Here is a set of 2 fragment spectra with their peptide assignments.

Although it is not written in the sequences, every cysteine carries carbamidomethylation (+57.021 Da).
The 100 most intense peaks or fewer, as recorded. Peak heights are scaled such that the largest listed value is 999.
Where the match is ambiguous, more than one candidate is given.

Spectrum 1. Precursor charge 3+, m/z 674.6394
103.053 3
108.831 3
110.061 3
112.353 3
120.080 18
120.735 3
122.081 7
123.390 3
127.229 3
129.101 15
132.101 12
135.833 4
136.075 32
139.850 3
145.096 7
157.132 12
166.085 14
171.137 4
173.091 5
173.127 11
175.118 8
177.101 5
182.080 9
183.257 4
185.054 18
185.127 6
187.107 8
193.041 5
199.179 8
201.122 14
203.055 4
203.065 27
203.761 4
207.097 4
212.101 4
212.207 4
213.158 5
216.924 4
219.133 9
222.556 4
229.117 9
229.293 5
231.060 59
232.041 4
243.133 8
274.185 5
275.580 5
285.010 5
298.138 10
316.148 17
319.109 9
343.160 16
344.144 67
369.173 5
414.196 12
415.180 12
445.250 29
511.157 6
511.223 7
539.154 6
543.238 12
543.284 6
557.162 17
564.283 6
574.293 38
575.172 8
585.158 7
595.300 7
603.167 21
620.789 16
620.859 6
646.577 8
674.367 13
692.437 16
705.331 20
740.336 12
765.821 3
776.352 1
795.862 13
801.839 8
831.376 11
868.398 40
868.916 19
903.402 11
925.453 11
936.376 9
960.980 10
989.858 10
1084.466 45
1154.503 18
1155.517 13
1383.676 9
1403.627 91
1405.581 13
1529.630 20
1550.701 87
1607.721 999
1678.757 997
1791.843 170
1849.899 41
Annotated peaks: 175.12 y1; 274.19 y2; 445.25 y4; 574.29 y5; 705.33 y6; 868.40 y7; 1084.47 y9; 620.79 y10++; 1403.63 y11; 1550.70 y12; 1607.72 y13; 1678.76 y14; 1791.84 y15; 231.06 b2; 344.14 b3; 415.18 b4; 1154.50 b10; 831.38 y14-NH3++; 203.07 a2; 316.15 a3; 157.13 internal-LA-CO; 185.13 internal-LA; 201.12 internal-DL-CO; 229.12 internal-DL; 120.08 immonium F; 136.08 immonium Y
Sequence: DDLAGFYRSEYMEGNVR, probability 99%
Mods: none | Precursor mass error: +0.7 ppm | Cleavages seen: 13 of 16 | Source protein: Aminopeptidase N (ANPEP, P15144) | Residues: 188-204 | Observed mass: 2020.896 Da

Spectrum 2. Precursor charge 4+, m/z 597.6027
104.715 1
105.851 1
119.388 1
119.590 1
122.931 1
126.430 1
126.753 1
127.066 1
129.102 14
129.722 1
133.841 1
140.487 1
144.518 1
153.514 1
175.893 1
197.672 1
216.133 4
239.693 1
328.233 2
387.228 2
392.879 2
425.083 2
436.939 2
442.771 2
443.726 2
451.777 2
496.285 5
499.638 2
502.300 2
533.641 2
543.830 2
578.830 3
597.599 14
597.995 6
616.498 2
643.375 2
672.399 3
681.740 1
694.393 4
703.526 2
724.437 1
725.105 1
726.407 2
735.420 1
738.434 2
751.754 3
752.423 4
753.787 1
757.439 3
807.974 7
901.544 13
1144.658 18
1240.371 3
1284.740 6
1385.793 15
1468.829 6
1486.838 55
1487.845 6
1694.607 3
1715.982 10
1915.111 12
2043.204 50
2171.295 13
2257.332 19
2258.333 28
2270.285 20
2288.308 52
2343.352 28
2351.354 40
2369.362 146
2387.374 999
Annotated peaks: 578.83 y10++; 1284.74 y11; 1385.79 y12; 1486.84 y13; 496.29 y13+++; 807.97 y14++; 1715.98 y15; 1915.11 y17; 2043.20 y18; 681.74 y18+++; 2171.30 y19; 724.44 y19+++; 672.40 b6; 387.23 b7++; 901.54 b8; 2270.29 b20; 757.44 b20+++; 1468.83 y13-H2O; 597.60 prec++++; 2387.37 prec; 1487.85 y13 M+1
Sequence: [Acetyl]-SSKKAKTKTTKKRPQRATSNV, probability 90%
Mods: acetylation on the N-terminus | Precursor mass error: +2.0 ppm | Cleavages seen: 10 of 20 | Source protein: Myosin regulatory light chain 12B (MYL12B, O14950) | Residues: 2-22 | Observed mass: 2386.382 Da

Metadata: PMA-differentiated THP-1 cells infected with BCG-GFP; lysis, immunoprecipitation with W6/32 (HLA class I), acid elution, RP-HPLC cleanup into two pooled fractions (odd/even); nanoLC-MS/MS on Orbitrap Fusion Lumos, HCD, searched with no enzyme specificity. The peptides under study were measured in the absence of a protease digestion step. Data were collected on Orbitrap Fusion Lumos.